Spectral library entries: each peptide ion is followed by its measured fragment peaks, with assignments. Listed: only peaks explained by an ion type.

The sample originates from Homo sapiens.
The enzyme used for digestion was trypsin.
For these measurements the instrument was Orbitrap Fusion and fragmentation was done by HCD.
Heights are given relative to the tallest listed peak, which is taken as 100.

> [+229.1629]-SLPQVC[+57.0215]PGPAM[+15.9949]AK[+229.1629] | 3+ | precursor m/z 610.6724
133.043 [29.9] [imm(C(cam))];
141.102 [3.8] [internal PA-CO];
155.081 [9.4] [internal PG];
169.097 [6.4] [internal PA];
226.119 [12.2] [internal PQ];
230.170 [32.0] [cleaved tag];
252.134 [4.8] [internal PGP];
315.112 [8.1] [internal C[+57.0215]PG];
316.133 [3.2] [internal PAM[+15.9949]];
317.202 [10.2] [b1];
323.171 [5.9] [internal PGPA];
325.187 [3.4] [internal PQV];
349.724 [9.1] [y5-CH4SO^2];
376.276 [32.5] [y1];
381.723 [30.3] [y5^2];
402.290 [7.4] [a2];
410.234 [11.7] [y6^2];
426.761 [11.1] [y7-CH4SO^2];
430.286 [62.5] [b2];
447.312 [33.5] [y2];
458.760 [73.2] [y7^2];
530.350 [23.7] [y3-CH4SO];
538.774 [7.7] [y8^2];
594.349 [24.0] [y3];
601.388 [10.8] [y4-CH4SO];
627.403 [11.3] [a4];
655.399 [100.0] [b4];
665.388 [11.7] [y4];
698.442 [25.1] [y5-CH4SO];
726.472 [19.6] [a5];
754.467 [78.5] [b5];
762.437 [29.2] [y5];
819.460 [13.0] [y6];
852.515 [51.9] [y7-CH4SO];
886.502 [20.7] [a6];
914.498 [46.3] [b6];
916.513 [59.3] [y7];
1068.573 [11.1] [b8];
1076.543 [3.8] [y8]
Match probability: 99%

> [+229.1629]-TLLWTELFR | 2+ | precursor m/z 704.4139
102.055 [7.4] [imm(E)];
112.087 [5.4] [imm(R-NH3)];
120.081 [21.0] [imm(F)];
157.108 [2.6] [y1-H2O];
158.092 [12.2] [y1-NH3];
159.091 [5.6] [imm(W)];
175.119 [72.8] [y1];
213.087 [2.4] [internal TE-H2O];
230.170 [53.5] [cleaved tag];
231.098 [4.5] [internal TE];
233.165 [5.0] [internal LF-CO];
261.160 [4.3] [internal LF];
303.223 [17.5] [a1];
305.161 [31.0] [y2-NH3];
322.187 [8.5] [y2];
331.218 [47.9] [b1];
344.182 [3.2] [internal TEL];
416.306 [11.5] [a2];
417.176 [2.7] [internal WTE];
418.245 [12.3] [y3-NH3];
426.292 [3.6] [b2-H2O];
435.271 [43.2] [y3];
444.302 [48.9] [b2];
529.392 [7.7] [a3];
530.261 [3.7] [internal LWTE];
547.289 [2.7] [y4-NH3];
557.386 [69.0] [b3];
564.314 [8.4] [y4];
665.362 [21.4] [y5];
695.409 [36.4] [parent-H2O^2];
715.468 [11.4] [a4];
743.467 [36.1] [b4];
816.521 [2.7] [a5];
826.502 [12.8] [b5-H2O];
834.422 [3.0] [y6-NH3];
844.514 [28.6] [b5];
851.442 [48.6] [y6];
945.563 [10.8] [a6];
955.546 [14.1] [b6-H2O];
964.526 [48.0] [y7];
973.556 [100.0] [b6];
1058.651 [5.2] [a7];
1077.610 [47.0] [y8];
1086.641 [43.4] [b7]
Match probability: 99%

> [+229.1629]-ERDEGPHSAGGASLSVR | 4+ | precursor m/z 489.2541
110.071 [96.4] [imm(H)];
112.087 [11.0] [imm(R-NH3)];
158.092 [11.9] [y1-NH3];
175.119 [96.3] [y1];
230.170 [51.7] [cleaved tag];
274.187 [8.8] [y2];
350.844 [48.7] [b7^3];
361.219 [64.3] [y3];
379.855 [44.6] [b8^3];
403.533 [10.7] [b9^3];
408.706 [38.4] [b5^2];
422.541 [13.1] [b10^3];
441.547 [23.2] [b11^3];
443.739 [8.3] [y10-H2O^2];
457.232 [81.1] [b6^2];
474.302 [30.9] [y4];
525.760 [52.9] [b7^2];
543.325 [10.5] [y5-H2O];
561.337 [60.4] [y5];
569.278 [13.8] [b8^2];
632.372 [19.2] [y6];
652.814 [13.8] [b11-H2O^2];
661.820 [30.0] [b11^2];
689.394 [28.7] [y7];
697.335 [14.2] [b12^2];
731.850 [9.4] [b13-H2O^2];
740.849 [14.2] [b13^2];
746.416 [100.0] [y8];
816.401 [10.0] [b5];
817.453 [36.6] [y9];
904.489 [16.1] [y10]
Match probability: 99%